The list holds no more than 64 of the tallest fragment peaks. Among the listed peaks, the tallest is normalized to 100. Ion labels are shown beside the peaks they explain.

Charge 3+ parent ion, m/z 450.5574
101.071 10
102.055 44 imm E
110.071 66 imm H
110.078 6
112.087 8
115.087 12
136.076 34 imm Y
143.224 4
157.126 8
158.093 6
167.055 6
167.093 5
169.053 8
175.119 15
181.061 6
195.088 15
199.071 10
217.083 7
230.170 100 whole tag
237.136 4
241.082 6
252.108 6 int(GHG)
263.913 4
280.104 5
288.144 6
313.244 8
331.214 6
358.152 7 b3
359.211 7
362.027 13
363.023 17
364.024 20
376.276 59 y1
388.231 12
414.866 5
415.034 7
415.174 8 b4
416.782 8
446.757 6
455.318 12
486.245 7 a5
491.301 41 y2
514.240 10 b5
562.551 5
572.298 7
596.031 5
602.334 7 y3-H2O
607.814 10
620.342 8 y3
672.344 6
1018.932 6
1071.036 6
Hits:
  YGHGVSEEDK(+229.16) 99%
Cleavages seen: 6 of 9
Neutral mass: 1348.650 Da

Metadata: Sample: Canis lupus familiaris. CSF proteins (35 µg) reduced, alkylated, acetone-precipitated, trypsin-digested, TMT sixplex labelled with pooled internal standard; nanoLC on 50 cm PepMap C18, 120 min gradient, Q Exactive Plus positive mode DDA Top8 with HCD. Sample conditions: material: cerebrospinal fluid. The peptides come from proteins digested with trypsin. The mass spectrometer used for acquisition was Q Exactive Plus.